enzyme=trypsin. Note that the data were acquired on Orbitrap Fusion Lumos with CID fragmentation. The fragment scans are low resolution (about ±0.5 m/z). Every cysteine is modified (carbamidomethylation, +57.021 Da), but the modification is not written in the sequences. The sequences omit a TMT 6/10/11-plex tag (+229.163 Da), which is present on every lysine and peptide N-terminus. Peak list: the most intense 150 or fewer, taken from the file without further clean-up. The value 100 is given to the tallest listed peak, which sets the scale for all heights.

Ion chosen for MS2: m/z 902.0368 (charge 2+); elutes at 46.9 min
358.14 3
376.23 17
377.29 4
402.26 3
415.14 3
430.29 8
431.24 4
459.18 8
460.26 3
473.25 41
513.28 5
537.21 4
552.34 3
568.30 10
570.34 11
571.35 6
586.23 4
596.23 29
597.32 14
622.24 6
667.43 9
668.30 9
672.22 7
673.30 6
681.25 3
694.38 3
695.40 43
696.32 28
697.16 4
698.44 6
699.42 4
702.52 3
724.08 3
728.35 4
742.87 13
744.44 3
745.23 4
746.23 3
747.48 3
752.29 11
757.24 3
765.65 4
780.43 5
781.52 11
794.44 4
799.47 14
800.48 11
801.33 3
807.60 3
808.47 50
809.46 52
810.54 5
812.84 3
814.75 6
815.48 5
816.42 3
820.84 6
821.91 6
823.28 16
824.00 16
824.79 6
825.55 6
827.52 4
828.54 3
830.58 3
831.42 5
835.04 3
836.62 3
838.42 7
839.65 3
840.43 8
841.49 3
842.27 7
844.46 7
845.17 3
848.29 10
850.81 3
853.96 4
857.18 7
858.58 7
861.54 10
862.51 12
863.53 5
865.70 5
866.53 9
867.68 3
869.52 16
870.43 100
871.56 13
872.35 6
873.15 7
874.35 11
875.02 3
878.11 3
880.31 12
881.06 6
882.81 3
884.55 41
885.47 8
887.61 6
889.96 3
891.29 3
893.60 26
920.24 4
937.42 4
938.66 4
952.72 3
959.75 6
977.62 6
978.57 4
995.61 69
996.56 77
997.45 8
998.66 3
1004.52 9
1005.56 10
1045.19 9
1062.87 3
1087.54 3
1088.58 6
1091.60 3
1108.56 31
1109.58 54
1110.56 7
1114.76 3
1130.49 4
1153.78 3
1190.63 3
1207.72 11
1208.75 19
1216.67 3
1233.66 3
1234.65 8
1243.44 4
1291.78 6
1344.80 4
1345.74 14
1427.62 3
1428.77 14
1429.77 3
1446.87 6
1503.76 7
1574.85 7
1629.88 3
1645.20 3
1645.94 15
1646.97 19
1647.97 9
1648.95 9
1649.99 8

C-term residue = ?
K, lysine.

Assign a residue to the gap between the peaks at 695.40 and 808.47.
The two peaks differ by 113.07; this matches leucine or isoleucine (L/I), residue mass 113.08.

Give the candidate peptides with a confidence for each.
AGTHVLPVTQGHK
Estimated confidence: 99%
Other candidates: -

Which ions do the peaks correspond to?
b2: 358.14
y1: 376.23
y1 13C: 377.29
b3: 459.18
b3 13C: 460.26
y2: 513.28
y3-18: 552.34
a4: 568.30
y3: 570.34
y3 13C: 571.35
b4: 596.23
b4 13C: 597.32
a5: 667.43
b5: 695.40
y4: 698.44
y12-18^2: 742.87
y5-18: 781.52
y5: 799.47
b6: 808.47
b7-18: 887.61
y7-18: 977.62
y7: 995.61
b8: 1004.52
b9-18: 1087.54
y8-17: 1091.60
y8: 1108.56
y9: 1207.72
b10-17: 1216.67
b10: 1233.66
y10: 1344.80
y11-17: 1428.77
y11-17 13C: 1429.77

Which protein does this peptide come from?
Alpha-2-macroglobulin-P (A2m, Q6GQT1), residues 514 to 526.